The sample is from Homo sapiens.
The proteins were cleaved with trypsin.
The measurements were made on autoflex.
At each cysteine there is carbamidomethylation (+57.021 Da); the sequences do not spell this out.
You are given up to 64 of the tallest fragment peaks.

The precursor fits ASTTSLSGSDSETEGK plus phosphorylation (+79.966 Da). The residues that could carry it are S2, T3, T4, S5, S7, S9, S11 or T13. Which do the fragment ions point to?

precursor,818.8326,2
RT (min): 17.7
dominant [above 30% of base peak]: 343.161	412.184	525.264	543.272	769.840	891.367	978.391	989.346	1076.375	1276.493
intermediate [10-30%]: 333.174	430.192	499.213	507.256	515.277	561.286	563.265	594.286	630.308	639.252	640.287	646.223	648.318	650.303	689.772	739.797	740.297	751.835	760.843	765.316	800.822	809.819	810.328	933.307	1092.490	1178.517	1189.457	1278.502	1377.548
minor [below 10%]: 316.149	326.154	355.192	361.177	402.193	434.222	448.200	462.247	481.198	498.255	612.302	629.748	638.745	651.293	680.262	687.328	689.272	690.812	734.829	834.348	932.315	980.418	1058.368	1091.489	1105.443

The site is S9, and the peptide is written ASTTSLSGS[Phospho]DSETEGK. S9 fits b7+ at 648.318, y8+ at 932.315 and y9+ at 989.346; the alternative, S7, fails to. What is seen for y6+ at 650.303 and y7+ at 765.316 fits S9 and does not fit S11. S9 fits y9+ at 989.346, y10+ at 1076.375 and y11+ at 1189.457; the alternative, S5, fails to.

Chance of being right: 95%
Fragment annotation: {"y10+": 1076.375, "y10-H3PO4+": 978.391, "parent-H3PO4++": 769.840, "y9-H3PO4+": 891.367, "b6-H2O+": 543.272, "y9+": 989.346, "b4-H2O+": 343.161, "y12+": 1276.493, "y14++ iso1": 740.297, "y14++": 739.797, "b7-H2O+": 630.308, "y11+": 1189.457, "parent-NH3++": 810.328, "b6+": 561.286, "b5-H2O+": 430.192, "y7+": 765.316, "b7+": 648.318, "parent-H2O++": 809.819, "y13-H3PO4++": 640.287, "y3+": 333.174, "y6+": 650.303, "y5+": 563.265, "y13+": 1377.548, "y12++ iso1": 639.252, "y11-H3PO4+ iso1": 1092.490, "y12-H3PO4+": 1178.517, "y14-H3PO4++": 690.812, "b8-H2O+": 687.328, "y8+": 932.315, "y11-H3PO4+": 1091.489, "y13-H2O++": 680.262, "y12-H2O++": 629.748, "y13++": 689.272, "y8-H3PO4+": 834.348, "y4+": 434.222, "y10-H2O+": 1058.368, "y12++": 638.745, "b5+": 448.200, "b4+": 361.177, "y3-NH3+": 316.149, "b12-H3PO4+": 1105.443}